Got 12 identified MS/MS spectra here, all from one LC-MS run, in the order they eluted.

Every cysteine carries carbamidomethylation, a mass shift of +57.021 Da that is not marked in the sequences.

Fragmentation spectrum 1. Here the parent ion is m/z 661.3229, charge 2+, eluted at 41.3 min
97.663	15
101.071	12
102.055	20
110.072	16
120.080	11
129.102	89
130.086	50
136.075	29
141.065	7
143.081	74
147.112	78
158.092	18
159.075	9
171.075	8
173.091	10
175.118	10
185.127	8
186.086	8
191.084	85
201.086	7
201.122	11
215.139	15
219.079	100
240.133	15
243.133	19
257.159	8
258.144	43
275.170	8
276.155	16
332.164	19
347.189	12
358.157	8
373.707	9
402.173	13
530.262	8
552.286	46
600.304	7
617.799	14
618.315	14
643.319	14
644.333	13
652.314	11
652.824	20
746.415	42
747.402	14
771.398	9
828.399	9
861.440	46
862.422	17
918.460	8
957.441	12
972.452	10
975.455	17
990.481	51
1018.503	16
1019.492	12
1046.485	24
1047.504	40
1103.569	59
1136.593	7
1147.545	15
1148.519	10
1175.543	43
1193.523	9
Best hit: SMLEDARTAAEK
Chance of being right: 99%
Matched peaks: 102.055 = imm. E; 129.102 = y1-H2O; 130.086 = y1-NH3; 143.081 = AA internal; 147.112 = y1; 173.091 = TA internal; 191.084 = a2; 201.086 = AE internal; 215.139 = LE-CO internal; 219.079 = b2; 243.133 = LE internal; 258.144 = y2-H2O; 276.155 = y2; 332.164 = b3; 347.189 = y3; 373.707 = y7²⁺; 552.286 = y10²⁺; 617.799 = y11²⁺; 652.314 = prec-H2O²⁺; 746.415 = y7; 861.440 = y8; 957.441 = b9-H2O; 975.455 = b9; 990.481 = y9; 1018.503 = a10; 1046.485 = b10; 1103.569 = y10; 1147.545 = a11; 1175.543 = b11

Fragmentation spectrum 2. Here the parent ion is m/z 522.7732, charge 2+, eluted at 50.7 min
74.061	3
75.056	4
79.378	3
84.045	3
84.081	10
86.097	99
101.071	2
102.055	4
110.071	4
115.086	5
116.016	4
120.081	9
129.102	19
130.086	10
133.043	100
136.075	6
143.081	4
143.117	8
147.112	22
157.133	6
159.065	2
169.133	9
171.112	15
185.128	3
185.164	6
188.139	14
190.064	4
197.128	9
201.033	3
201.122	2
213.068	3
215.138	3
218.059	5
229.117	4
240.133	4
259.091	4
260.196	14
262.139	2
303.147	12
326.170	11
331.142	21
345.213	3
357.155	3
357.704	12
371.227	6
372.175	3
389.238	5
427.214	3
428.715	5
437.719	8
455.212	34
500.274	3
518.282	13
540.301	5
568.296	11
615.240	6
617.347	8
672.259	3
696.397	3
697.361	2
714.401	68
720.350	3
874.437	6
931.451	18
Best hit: LGCPVEEIK
Chance of being right: 99%
Matched peaks: 84.045 = imm. E-H2O; 84.081 = imm. K-NH3; 86.097 = imm. L/I; 102.055 = imm. E; 129.102 = y1-H2O; 130.086 = y1-NH3; 133.043 = imm. C(cam); 143.117 = a2; 147.112 = y1; 169.133 = PV-CO internal; 171.112 = b2; 190.064 = GC-CO internal; 197.128 = PV internal; 201.122 = VE-CO internal; 218.059 = GC internal; 229.117 = VE internal; 259.091 = EE internal; 260.196 = y2; 303.147 = a3; 326.170 = PVE internal; 331.142 = b3; 357.155 = CPV internal; 357.704 = y6²⁺; 371.227 = y3-H2O; 372.175 = EEI internal; 389.238 = y3; 428.715 = y7-H2O²⁺; 437.719 = y7²⁺; 455.212 = PVEE internal; 500.274 = y4-H2O; 518.282 = y4; 568.296 = PVEEI internal; 617.347 = y5; 696.397 = y6-H2O; 714.401 = y6; 874.437 = y7; 931.451 = y8

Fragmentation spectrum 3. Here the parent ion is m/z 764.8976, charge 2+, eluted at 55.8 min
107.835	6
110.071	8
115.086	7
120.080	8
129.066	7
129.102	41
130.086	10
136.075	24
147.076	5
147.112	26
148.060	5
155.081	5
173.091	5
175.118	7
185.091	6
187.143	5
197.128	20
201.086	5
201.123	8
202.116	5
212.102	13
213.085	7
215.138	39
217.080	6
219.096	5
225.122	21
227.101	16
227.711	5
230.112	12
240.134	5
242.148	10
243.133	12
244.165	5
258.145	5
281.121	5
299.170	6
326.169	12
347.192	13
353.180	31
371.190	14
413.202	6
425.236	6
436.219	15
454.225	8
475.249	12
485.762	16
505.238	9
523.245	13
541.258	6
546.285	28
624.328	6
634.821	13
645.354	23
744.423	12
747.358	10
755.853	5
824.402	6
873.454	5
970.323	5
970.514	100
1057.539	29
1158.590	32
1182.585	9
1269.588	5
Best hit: ELQTSPEVVAQAEK
Chance of being right: 99%
Matched peaks: 129.102 = y1-H2O; 130.086 = y1-NH3; 147.112 = y1; 173.091 = AE-CO internal; 185.091 = SP internal; 201.086 = AE internal; 202.116 = QT-CO internal; 212.102 = QT-H2O internal; 215.138 = a2; 225.122 = b2-H2O; 227.101 = PE internal; 230.112 = QT internal; 242.148 = LQ internal; 243.133 = b2; 258.145 = y2-H2O; 299.170 = VAQ internal; 326.169 = PEV internal; 347.192 = y3; 353.180 = b3-H2O; 371.190 = b3; 413.202 = SPEV internal; 425.236 = PEVV internal; 454.225 = b4-H2O; 475.249 = y4; 485.762 = y9²⁺; 541.258 = b5-H2O; 546.285 = y5; 624.328 = PEVVAQ internal; 634.821 = y12-H2O²⁺; 645.354 = y6; 744.423 = y7; 873.454 = y8; 970.514 = y9; 1057.539 = y10; 1158.590 = y11; 1182.585 = b11

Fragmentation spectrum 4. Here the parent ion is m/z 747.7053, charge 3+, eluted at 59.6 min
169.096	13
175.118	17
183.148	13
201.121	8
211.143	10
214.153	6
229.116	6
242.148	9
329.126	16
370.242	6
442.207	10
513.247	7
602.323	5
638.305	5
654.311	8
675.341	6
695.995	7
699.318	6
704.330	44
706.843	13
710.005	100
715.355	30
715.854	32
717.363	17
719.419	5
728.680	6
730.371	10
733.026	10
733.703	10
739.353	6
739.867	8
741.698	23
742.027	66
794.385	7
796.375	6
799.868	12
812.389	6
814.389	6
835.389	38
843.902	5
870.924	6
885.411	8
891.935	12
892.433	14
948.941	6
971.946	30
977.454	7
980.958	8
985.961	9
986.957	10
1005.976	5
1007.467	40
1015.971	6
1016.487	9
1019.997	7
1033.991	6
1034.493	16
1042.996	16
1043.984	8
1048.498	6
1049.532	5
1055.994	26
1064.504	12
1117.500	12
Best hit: IPACIAGERRYGTCIYQGR
Chance of being right: 90%
Matched peaks: 169.096 = PA internal; 175.118 = y1; 183.148 = a2; 211.143 = b2; 242.148 = IAG internal; 329.126 = PAC internal; 442.207 = b4; 513.247 = PACIA internal; 706.843 = y11-NH3²⁺; 710.005 = y18³⁺; 715.355 = y11²⁺; 715.854 = y11²⁺ iso1; 741.698 = prec-H2O³⁺; 742.027 = prec-NH3³⁺; 794.385 = b8-H2O; 796.375 = y6; 799.868 = y13-NH3²⁺; 812.389 = b8; 835.389 = y14-NH3²⁺; 843.902 = y14²⁺; 891.935 = y15-NH3²⁺; 892.433 = y15-NH3²⁺ iso1; 971.946 = y16-NH3²⁺; 1007.467 = y17-NH3²⁺; 1015.971 = y17²⁺; 1033.991 = b18²⁺; 1055.994 = y18-NH3²⁺; 1064.504 = y18²⁺; 1117.500 = y9

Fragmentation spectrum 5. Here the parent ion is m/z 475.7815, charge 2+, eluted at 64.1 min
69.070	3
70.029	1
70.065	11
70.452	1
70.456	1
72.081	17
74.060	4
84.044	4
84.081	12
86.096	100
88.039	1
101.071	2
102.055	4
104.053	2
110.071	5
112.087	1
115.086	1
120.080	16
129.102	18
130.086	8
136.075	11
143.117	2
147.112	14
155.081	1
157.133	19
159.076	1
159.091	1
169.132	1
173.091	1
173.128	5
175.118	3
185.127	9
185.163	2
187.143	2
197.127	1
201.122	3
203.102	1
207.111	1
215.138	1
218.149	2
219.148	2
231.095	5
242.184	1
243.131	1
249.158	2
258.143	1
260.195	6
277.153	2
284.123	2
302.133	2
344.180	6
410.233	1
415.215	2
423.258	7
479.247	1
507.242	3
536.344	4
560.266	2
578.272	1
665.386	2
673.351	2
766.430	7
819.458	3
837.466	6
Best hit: IATEIYLK
Chance of being right: 99%
Matched peaks: 74.060 = imm. T; 84.044 = imm. E-H2O; 84.081 = imm. K-NH3; 86.096 = imm. L/I; 102.055 = imm. E; 129.102 = y1-H2O; 130.086 = y1-NH3; 136.075 = imm. Y; 147.112 = y1; 155.081 = AT-H2O internal; 157.133 = a2; 173.091 = AT internal; 185.127 = b2; 203.102 = TE-CO internal; 215.138 = EI-CO internal; 231.095 = TE internal; 242.184 = y2-H2O; 243.131 = EI internal; 249.158 = IY-CO internal; 260.195 = y2; 277.153 = IY internal; 284.123 = ATE-H2O internal; 302.133 = ATE internal; 344.180 = TEI internal; 410.233 = y7-H2O²⁺; 415.215 = b4; 423.258 = y3; 507.242 = TEIY internal; 536.344 = y4; 665.386 = y5; 673.351 = b6-H2O; 766.430 = y6; 819.458 = y7-H2O; 837.466 = y7

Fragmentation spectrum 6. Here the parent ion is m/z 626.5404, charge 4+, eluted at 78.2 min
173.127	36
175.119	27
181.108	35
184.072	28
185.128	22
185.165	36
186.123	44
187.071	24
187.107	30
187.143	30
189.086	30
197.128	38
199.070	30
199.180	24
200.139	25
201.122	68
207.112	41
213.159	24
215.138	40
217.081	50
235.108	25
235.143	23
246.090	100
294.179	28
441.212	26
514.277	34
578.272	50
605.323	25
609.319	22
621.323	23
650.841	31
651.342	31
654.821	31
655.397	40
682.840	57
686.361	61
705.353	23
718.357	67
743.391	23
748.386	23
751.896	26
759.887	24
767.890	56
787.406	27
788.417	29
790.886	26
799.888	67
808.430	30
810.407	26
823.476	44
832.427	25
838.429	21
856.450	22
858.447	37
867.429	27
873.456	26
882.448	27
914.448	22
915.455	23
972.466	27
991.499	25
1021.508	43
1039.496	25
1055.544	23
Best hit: MNVDTDTQYAFTRPVADHM[+15.9949]FK
Chance of being right: 90%
Matched peaks: 246.090 = b2; 294.179 = y2; 441.212 = y3; 514.277 = y4-CH4SO; 578.272 = y4; 650.841 = y11-CH4SO²⁺; 651.342 = y11-CH4SO²⁺ iso1; 682.840 = y11²⁺; 686.361 = y12-CH4SO²⁺; 718.357 = y12²⁺; 767.890 = y13-CH4SO²⁺; 790.886 = y13-H2O²⁺; 799.888 = y13²⁺; 882.448 = y15-CH4SO²⁺; 914.448 = y15²⁺

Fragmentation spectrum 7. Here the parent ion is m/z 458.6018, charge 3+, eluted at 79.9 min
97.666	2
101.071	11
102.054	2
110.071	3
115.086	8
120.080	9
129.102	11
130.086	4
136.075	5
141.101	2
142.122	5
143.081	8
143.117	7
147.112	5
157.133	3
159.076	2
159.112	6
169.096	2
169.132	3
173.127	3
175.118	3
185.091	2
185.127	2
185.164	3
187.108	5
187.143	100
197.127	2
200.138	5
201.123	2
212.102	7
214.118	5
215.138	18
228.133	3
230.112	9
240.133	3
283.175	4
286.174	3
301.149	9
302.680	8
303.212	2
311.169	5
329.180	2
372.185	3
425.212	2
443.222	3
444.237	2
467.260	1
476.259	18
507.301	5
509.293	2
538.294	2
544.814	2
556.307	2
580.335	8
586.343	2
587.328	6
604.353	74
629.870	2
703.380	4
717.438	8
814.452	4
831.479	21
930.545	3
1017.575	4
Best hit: TIAASVNIPGFRK
Chance of being right: 99%
Matched peaks: 115.086 = AA-CO internal; 120.080 = imm. F; 129.102 = y1-H2O; 130.086 = y1-NH3; 143.081 = AA internal; 147.112 = y1; 157.133 = IA-CO internal; 159.076 = AS internal; 159.112 = SV-CO internal; 169.096 = SV-H2O internal; 185.127 = IA internal; 187.108 = SV internal; 187.143 = a2; 197.127 = b2-H2O; 200.138 = NI-CO internal; 212.102 = AAS-H2O internal; 214.118 = VN internal; 215.138 = b2; 228.133 = NI internal; 230.112 = AAS internal; 286.174 = b3; 301.149 = SVN internal; 302.680 = y5²⁺; 303.212 = y2; 329.180 = AASV internal; 372.185 = ASVN internal; 507.301 = y4; 509.293 = y9²⁺; 544.814 = y10²⁺; 580.335 = y11²⁺; 587.328 = y5-NH3; 604.353 = y5; 717.438 = y6; 814.452 = y7-NH3; 831.479 = y7; 930.545 = y8; 1017.575 = y9

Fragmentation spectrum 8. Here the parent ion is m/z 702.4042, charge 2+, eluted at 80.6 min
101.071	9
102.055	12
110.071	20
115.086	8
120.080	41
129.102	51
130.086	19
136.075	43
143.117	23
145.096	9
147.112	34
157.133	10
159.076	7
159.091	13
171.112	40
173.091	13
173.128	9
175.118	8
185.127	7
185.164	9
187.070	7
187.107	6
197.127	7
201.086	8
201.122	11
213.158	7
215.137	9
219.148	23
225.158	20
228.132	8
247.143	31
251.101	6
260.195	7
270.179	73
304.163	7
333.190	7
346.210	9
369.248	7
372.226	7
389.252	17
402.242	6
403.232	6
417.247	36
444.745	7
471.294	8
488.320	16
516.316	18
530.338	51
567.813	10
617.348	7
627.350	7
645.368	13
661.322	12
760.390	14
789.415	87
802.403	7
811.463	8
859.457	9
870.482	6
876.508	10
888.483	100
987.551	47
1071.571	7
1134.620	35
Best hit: GLVFVVSGDNLRK
Chance of being right: 99%
Matched peaks: 120.080 = imm. F; 129.102 = y1-H2O; 130.086 = y1-NH3; 143.117 = a2; 147.112 = y1; 171.112 = b2; 185.164 = LV-CO internal; 187.107 = VS internal; 213.158 = LV internal; 219.148 = VF-CO internal; 228.132 = NL internal; 247.143 = VF internal; 270.179 = b3; 346.210 = VFV internal; 389.252 = a4; 417.247 = b4; 444.745 = y8²⁺; 488.320 = a5; 516.316 = b5; 530.338 = y4; 567.813 = y10²⁺; 617.348 = y11²⁺; 627.350 = y5-H2O; 645.368 = y5; 789.415 = y7; 888.483 = y8; 987.551 = y9; 1134.620 = y10

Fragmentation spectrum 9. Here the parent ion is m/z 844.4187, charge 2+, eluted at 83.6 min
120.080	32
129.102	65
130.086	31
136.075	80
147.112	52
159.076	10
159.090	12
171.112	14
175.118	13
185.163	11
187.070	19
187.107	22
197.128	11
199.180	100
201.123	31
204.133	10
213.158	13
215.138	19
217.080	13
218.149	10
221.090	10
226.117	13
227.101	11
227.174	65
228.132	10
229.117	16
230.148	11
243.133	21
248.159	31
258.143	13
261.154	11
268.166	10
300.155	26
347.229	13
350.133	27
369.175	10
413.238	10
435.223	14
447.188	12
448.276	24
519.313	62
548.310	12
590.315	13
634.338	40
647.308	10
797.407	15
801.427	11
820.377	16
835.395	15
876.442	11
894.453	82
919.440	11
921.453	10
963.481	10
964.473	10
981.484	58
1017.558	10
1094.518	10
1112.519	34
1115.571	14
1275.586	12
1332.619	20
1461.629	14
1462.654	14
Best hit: ILEGYMSPYDATVTK
Chance of being right: 99%
Matched peaks: 129.102 = y1-H2O; 130.086 = y1-NH3; 136.075 = imm. Y; 147.112 = y1; 159.076 = EG-CO internal; 187.070 = EG internal; 199.180 = a2; 201.123 = TV internal; 215.138 = LE-CO internal; 221.090 = GY internal; 227.174 = b2; 230.148 = y2-H2O; 243.133 = LE internal; 248.159 = y2; 300.155 = LEG internal; 347.229 = y3; 350.133 = EGY internal; 413.238 = b4; 447.188 = PYDA internal; 448.276 = y4; 519.313 = y5; 634.338 = y6; 797.407 = y7; 876.442 = y8-H2O; 894.453 = y8; 963.481 = y9-H2O; 981.484 = y9; 1094.518 = y10-H2O; 1112.519 = y10; 1275.586 = y11; 1332.619 = y12

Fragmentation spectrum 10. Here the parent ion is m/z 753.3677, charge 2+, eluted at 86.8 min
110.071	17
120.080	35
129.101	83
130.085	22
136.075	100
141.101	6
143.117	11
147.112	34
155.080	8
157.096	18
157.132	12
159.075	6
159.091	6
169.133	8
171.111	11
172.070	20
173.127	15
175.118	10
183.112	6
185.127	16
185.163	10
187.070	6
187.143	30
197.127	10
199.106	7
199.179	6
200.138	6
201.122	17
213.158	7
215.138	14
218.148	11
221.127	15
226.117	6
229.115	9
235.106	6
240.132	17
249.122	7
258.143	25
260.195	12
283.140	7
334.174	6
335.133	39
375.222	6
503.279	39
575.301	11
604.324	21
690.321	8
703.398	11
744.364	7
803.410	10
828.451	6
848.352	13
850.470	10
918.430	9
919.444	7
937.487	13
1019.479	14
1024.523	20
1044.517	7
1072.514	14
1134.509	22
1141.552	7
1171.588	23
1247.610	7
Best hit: NGYFSSFVTPSTAK
Chance of being right: 99%
Matched peaks: 120.080 = imm. F; 129.101 = y1-H2O; 130.085 = y1-NH3; 136.075 = imm. Y; 147.112 = y1; 171.111 = TP-CO internal; 172.070 = b2; 199.106 = TP internal; 200.138 = y2-H2O; 201.122 = y2-NH3; 218.148 = y2; 235.106 = FS internal; 334.174 = SFV internal; 335.133 = b3; 503.279 = y5; 604.324 = y6; 703.398 = y7; 937.487 = y9; 1024.523 = y10; 1171.588 = y11

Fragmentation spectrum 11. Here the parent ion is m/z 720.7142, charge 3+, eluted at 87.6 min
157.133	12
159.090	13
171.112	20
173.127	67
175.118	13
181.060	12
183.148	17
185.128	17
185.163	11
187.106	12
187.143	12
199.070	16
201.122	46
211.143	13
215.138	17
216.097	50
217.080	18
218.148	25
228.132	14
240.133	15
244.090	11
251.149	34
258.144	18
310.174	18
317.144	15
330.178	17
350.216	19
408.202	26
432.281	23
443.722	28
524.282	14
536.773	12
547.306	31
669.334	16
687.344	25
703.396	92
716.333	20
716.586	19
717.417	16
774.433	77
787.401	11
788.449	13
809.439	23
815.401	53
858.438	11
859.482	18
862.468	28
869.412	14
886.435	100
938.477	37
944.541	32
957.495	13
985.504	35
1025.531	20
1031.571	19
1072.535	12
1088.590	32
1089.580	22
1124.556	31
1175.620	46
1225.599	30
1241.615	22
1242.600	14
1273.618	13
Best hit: LHVSSYQAVSGSGLAGVDTLAK
Chance of being right: 99%
Matched peaks: 157.133 = LA-CO internal; 171.112 = AV internal; 185.128 = LA internal; 187.106 = VS internal; 187.143 = TL-CO internal; 199.070 = DT-H2O internal; 201.122 = y2-NH3; 215.138 = TL internal; 217.080 = DT internal; 218.148 = y2; 228.132 = AGV internal; 240.133 = AVS-H2O internal; 251.149 = b2; 258.144 = AVS internal; 350.216 = b3; 408.202 = b7²⁺; 432.281 = y4; 443.722 = b8²⁺; 524.282 = b5; 536.773 = b10²⁺; 547.306 = y5; 669.334 = b6-H2O; 687.344 = b6; 703.396 = y7; 774.433 = y8; 787.401 = a7; 815.401 = b7; 858.438 = a8; 869.412 = b8-NH3; 886.435 = b8; 944.541 = y10; 985.504 = b9; 1031.571 = y11; 1072.535 = b10; 1088.590 = y12; 1175.620 = y13; 1273.618 = b13

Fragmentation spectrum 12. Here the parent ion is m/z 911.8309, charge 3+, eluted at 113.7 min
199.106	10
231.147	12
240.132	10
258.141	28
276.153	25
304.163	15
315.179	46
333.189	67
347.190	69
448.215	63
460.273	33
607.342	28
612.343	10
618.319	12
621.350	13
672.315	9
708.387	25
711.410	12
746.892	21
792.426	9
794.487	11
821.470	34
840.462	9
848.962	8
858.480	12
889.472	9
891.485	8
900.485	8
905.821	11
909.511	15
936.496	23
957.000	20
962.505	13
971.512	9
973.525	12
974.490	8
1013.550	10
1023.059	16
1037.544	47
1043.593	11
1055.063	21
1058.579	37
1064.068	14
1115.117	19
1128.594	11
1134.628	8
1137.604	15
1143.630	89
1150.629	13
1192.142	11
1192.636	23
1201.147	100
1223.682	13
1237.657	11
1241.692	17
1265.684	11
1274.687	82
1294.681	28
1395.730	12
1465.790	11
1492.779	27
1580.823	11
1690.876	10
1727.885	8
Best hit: GKFDGLAVRVPTPTGSLTDLTFIAEK
Chance of being right: 99%
Matched peaks: 199.106 = PT internal; 258.141 = y2-H2O; 276.153 = y2; 315.179 = b3-H2O; 333.189 = b3; 347.190 = y3; 448.215 = b4; 460.273 = y4; 607.342 = y5; 612.343 = b12-H2O²⁺; 618.319 = b6; 621.350 = b12²⁺; 708.387 = y6; 746.892 = y14²⁺; 792.426 = b16²⁺; 821.470 = y7; 848.962 = b17²⁺; 905.821 = prec-H2O³⁺; 936.496 = y8; 957.000 = b19²⁺; 973.525 = y18²⁺; 1013.550 = b20²⁺; 1023.059 = y19²⁺; 1037.544 = y9; 1043.593 = b10; 1055.063 = b21-H2O²⁺; 1058.579 = y20²⁺; 1064.068 = b21²⁺; 1115.117 = y21²⁺; 1128.594 = b22-H2O²⁺; 1134.628 = y22-H2O²⁺; 1137.604 = b22²⁺; 1143.630 = y22²⁺; 1150.629 = y10; 1192.142 = y23-H2O²⁺; 1192.636 = y23-NH3²⁺; 1201.147 = y23²⁺; 1223.682 = b12-H2O; 1237.657 = y11; 1241.692 = b12; 1274.687 = y24²⁺; 1294.681 = y12; 1395.730 = y13; 1492.779 = y14; 1690.876 = y16

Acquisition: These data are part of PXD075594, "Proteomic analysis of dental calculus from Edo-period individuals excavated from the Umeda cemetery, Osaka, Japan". Calculus (<10 mg) decalcified with EDTA (Tryps-IN protocol); EDTA supernatant and washed pellet fractions digested with trypsin and Lys-C, C18 StageTip cleanup; LC-MS/MS on Orbitrap Q Exactive Plus. Sample conditions: organism: Homo sapiens; material: dental calculus (archaeological). Peptides were produced with trypsin as the protease. Instrument and fragmentation method: Q Exactive Plus, HCD.